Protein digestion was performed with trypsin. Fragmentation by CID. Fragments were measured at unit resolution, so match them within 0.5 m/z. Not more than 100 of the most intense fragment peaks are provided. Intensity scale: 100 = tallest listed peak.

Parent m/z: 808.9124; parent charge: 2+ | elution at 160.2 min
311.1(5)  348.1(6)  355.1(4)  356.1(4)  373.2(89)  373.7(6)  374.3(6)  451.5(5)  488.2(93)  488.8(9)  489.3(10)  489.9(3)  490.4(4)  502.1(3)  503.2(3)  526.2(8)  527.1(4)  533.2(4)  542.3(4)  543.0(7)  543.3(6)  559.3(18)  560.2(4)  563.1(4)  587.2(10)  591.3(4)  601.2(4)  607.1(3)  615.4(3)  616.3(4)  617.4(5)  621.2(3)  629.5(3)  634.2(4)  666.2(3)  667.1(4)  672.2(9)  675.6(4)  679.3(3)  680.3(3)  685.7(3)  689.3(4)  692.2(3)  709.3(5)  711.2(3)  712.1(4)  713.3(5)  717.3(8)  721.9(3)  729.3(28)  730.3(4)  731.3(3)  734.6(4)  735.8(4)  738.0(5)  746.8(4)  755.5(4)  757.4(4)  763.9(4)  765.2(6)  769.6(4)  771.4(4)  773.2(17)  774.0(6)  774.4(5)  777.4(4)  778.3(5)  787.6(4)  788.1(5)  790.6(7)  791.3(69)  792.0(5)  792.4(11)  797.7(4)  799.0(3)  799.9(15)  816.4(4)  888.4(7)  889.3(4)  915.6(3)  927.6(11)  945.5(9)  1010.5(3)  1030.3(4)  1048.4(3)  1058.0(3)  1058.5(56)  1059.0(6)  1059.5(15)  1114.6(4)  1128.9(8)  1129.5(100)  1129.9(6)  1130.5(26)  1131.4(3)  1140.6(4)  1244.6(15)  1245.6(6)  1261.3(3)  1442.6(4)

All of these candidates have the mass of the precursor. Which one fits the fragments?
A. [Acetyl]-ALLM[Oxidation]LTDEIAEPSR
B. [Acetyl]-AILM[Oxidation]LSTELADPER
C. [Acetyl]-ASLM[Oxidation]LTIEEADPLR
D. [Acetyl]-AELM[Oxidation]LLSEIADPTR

D
Matched b and y ions stand at 9 for A, 5 for B, 4 for C and 17 for D.

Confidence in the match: confident
Explained peaks: y3-H2O = 355.1; y3 = 373.2; y4 = 488.2; b4 = 503.2; y5-NH3 = 542.3; y5 = 559.3; y5 iso1 = 560.2; b5 = 616.3; y6 = 672.2; b6 = 729.3; b6 iso1 = 730.3; prec-H2O 2+ = 799.9; b7 = 816.4; y8 = 888.4; y8 iso1 = 889.3; b8 = 945.5; b9 = 1058.5; y10 = 1114.6; b10 = 1129.5; b11 = 1244.6; b11 iso1 = 1245.6